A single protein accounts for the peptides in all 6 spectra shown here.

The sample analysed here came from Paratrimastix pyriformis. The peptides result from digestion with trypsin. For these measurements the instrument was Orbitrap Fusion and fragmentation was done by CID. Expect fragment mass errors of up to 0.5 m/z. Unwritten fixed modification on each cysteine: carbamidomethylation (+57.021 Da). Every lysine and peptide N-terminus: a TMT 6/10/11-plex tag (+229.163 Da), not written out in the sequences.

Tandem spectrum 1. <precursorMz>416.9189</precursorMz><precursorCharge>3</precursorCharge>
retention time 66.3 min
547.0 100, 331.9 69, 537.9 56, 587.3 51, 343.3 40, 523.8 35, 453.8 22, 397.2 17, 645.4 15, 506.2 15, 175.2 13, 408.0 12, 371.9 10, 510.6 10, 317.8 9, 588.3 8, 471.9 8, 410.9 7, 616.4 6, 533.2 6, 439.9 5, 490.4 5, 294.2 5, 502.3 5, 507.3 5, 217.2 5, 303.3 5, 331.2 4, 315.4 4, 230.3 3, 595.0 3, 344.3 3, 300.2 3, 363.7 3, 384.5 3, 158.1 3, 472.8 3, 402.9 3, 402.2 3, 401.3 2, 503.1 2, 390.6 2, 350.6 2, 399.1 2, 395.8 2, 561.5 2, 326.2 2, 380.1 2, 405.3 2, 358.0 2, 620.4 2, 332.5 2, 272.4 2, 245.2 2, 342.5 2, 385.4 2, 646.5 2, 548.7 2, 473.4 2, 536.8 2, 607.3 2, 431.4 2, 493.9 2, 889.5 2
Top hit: LYRPFPAR (prob. 0.99)
Peak annotations:
ion	m/z
y1	175.2
y4	490.4
y5	587.3
y5 2+	294.2
b2	506.2
b3 2+	331.9
b7 2+	537.9
y1-NH3	158.1
y3-NH3	326.2
b3-NH3	645.4
y3 or b1	343.3
y7 2+ or b5 2+	453.8
b2 13C	507.3
y5 13C	588.3
b3-NH3 13C	646.5

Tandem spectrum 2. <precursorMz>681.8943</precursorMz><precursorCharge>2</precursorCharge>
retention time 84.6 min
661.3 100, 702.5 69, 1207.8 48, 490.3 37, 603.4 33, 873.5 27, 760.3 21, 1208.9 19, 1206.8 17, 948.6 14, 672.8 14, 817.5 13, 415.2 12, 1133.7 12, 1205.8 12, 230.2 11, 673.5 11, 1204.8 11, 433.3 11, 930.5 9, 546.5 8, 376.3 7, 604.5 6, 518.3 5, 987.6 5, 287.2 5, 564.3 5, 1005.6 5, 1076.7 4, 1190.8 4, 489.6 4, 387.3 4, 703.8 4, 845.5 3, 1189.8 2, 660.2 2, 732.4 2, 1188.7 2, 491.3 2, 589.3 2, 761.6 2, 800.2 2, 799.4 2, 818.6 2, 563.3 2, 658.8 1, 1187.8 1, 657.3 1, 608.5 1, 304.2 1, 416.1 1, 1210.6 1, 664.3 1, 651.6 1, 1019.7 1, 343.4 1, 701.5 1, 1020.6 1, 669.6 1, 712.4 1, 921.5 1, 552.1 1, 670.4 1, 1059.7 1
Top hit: GQMDVLGGK (prob. 0.99)
Peak annotations:
ion	m/z
y1	376.3
y2	433.3
y3	490.3
y4	603.4
y5	702.5
y6	817.5
y7	948.6
y8	1076.7
b1	287.2
b2	415.2
b4	661.3
b5	760.3
b6	873.5
b7	930.5
b8	987.6
a2	387.3
a3	518.3
a5	732.4
a6	845.5
prec-H2O 2+	672.8
b2 13C	416.1
y3 13C	491.3
y4 13C	604.5
y6 13C	818.6

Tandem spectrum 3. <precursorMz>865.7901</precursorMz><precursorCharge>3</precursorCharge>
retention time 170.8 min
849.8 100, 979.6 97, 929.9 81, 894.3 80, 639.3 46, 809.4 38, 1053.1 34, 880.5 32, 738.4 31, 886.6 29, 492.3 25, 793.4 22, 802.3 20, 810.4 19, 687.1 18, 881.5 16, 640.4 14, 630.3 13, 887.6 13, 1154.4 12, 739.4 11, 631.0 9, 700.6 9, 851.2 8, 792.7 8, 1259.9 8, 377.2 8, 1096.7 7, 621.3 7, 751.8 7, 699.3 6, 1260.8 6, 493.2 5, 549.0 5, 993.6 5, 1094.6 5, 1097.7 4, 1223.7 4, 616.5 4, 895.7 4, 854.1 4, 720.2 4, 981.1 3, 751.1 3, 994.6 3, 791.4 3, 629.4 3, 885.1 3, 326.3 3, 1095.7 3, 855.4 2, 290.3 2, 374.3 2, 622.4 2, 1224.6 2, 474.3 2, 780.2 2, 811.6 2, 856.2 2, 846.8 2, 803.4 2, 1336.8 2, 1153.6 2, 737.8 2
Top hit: QVTAAGEPLYLETLAAVFDSDR (prob. 0.99)
Peak annotations:
ion	m/z
y2	290.3
y3	377.2
y4	492.3
y5	639.3
y6	738.4
y7	809.4
y8	880.5
y9	993.6
y10	1094.6
y11	1223.7
y12	1336.8
b4	629.4
b5	700.6
b7	886.6
b9	1096.7
b10	1259.9
b10 2+	630.3
b11 2+	687.1
b13 2+	802.3
b15 2+	894.3
b16 2+	929.9
y4-H2O	474.3
y5-H2O	621.3
y7-H2O	791.4
b14-H2O 2+	849.8
b15-H2O 2+	885.1
y4 13C	493.2
y5 13C	640.4
y6 13C	739.4
y7 13C	810.4
y8 13C	881.5
b7 13C	887.6
y9 13C	994.6
y10 13C	1095.7
b9 13C	1097.7
y11 13C	1224.6
b10 13C	1260.8

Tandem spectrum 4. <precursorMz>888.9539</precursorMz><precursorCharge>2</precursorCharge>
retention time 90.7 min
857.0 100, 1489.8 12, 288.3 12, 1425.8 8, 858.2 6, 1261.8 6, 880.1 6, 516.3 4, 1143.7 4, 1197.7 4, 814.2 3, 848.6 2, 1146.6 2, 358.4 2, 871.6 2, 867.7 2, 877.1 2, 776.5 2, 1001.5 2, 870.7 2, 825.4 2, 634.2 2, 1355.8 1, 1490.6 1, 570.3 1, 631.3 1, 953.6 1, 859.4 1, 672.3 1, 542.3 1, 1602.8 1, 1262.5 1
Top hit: QM[Oxidation]EAALQEDIDLR (prob. 0.99)
Peak annotations:
ion	m/z
y2	288.3
y4	516.3
y10	1143.7
b8	1146.6
b9	1261.8
b11	1489.8
b12	1602.8
prec-H2O 2+	880.1

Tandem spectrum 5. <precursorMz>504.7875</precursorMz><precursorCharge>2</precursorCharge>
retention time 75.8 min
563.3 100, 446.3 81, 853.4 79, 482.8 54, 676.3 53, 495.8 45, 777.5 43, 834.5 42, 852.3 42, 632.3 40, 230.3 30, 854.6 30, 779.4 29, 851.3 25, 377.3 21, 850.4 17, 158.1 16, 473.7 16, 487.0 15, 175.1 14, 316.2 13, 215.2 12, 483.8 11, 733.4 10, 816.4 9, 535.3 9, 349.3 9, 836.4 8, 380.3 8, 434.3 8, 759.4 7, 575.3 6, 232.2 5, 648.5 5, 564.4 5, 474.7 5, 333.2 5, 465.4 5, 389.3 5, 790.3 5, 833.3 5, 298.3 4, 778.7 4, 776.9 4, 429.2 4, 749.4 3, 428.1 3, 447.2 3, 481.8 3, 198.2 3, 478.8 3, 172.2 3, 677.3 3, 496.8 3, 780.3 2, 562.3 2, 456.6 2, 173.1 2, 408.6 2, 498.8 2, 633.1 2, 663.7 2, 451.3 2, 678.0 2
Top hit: FGELTGR (prob. 0.99)
Peak annotations:
ion	m/z
y1	175.1
y2	232.2
y3	333.2
y4	446.3
y5	575.3
y6	632.3
b1	377.3
b2	434.3
b3	563.3
b4	676.3
b5	777.5
b6	834.5
y1-NH3	158.1
y3-NH3	316.2
y4-NH3	429.2
b5-H2O	759.4
a1	349.3
a3	535.3
a5	749.4
prec-H2O 2+	495.8
y4 13C	447.2
b3 13C	564.4
y6 13C	633.1
b4 13C	677.3
b5 13C	778.7

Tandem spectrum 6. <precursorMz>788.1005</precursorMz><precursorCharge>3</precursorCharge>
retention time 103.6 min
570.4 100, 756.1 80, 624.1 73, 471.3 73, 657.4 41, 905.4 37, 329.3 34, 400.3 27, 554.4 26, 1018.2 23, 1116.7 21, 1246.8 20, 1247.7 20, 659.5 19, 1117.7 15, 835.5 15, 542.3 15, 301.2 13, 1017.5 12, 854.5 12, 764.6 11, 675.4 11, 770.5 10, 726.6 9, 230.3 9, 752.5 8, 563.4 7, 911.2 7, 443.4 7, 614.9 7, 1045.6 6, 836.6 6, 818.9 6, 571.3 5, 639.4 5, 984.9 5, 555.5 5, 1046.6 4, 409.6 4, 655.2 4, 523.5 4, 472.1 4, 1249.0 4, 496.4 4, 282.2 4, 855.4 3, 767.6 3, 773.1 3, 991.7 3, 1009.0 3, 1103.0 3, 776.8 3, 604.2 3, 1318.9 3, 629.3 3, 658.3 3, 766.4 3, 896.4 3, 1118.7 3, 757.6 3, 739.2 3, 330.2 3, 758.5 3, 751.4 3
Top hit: VPQPPSPIAPGTHQALFYGR (prob. 0.99)
Peak annotations:
ion	m/z
y4	542.3
y7	854.5
y8	991.7
y8 2+	496.4
y11	1246.8
y11 2+	624.1
y12 2+	659.5
y14 2+	764.6
y17 2+	905.4
y19 2+	1017.5
b1	329.3
b3	554.4
b6	835.5
b8	1045.6
b9	1116.7
b16 2+	911.2
y11-H2O 2+	614.9
a1	301.2
b3 13C	555.5
y7 13C	855.4
b8 13C	1046.6
b9 13C	1117.7

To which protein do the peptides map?
Pyruvate:ferredoxin oxidoreductase (PAPYR_7937, A0ABQ8UEB4).

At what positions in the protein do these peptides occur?
FGELTGR (252-258), LYRPFPAR (339-346), QVTAAGEPLYLETLAAVFDSDR (367-388), GQMDVLGGK (390-398), VPQPPSPIAPGTHQALFYGR (453-472), QMEAALQEDIDLR (1187-1199).

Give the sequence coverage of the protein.
The covered part amounts to 79 of 1274 residues (6%).